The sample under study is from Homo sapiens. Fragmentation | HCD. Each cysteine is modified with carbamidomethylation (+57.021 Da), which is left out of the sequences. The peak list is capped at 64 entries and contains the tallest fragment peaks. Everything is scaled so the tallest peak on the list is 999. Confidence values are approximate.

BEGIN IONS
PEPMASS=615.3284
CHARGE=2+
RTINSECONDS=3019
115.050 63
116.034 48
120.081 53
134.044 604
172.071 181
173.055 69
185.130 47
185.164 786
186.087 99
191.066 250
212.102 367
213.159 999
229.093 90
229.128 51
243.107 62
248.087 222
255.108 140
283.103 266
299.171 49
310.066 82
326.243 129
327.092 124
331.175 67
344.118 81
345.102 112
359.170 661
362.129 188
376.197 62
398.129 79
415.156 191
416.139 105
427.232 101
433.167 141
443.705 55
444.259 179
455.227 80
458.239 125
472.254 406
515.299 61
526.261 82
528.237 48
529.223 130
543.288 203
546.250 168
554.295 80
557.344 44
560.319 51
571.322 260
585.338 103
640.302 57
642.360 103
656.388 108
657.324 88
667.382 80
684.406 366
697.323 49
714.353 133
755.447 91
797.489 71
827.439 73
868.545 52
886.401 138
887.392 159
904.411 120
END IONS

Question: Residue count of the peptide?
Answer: Its length is 12 residues.

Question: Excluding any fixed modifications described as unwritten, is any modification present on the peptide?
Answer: No, nothing to report.

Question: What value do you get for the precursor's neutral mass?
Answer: A neutral mass of 1228.642 Da follows from (m/z − 1.00728) × 2.

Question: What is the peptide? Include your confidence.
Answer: VILPNFLANGGD (confidence 99%)

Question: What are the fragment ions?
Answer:
- internal GG, 115.05
- y1-H2O, 116.03
- Imm-F, 120.08
- y1, 134.04
- internal NG, 172.07
- y2-H2O, 173.06
- internal LA, 185.13
- a2, 185.16
- internal AN, 186.09
- y2, 191.07
- internal PN, 212.10
- b2, 213.16
- internal NGG, 229.09
- internal ANG, 243.11
- y3, 248.09
- internal LAN, 299.17
- b3, 326.24
- y4-H2O, 344.12
- y4-NH3, 345.10
- internal PNF, 359.17
- y4, 362.13
- y5-H2O, 415.16
- y5-NH3, 416.14
- y5, 433.17
- internal LPNF, 472.25
- y6-H2O, 528.24
- y6-NH3, 529.22
- internal PNFLA, 543.29
- y6, 546.25
- b6-NH3, 667.38
- b6, 684.41
- b7, 797.49
- y9-H2O, 886.40
- y9-NH3, 887.39
- y9, 904.41

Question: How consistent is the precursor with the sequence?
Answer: Taking 615.3299 as the calculated m/z, the error equals -2.4 ppm.

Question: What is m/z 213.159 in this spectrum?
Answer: m/z 213.159 is b2: the first 2 residues (VI), charge 1+.

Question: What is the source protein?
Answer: 5'-nucleotidase (NT5E, P21589), residues 495 to 506.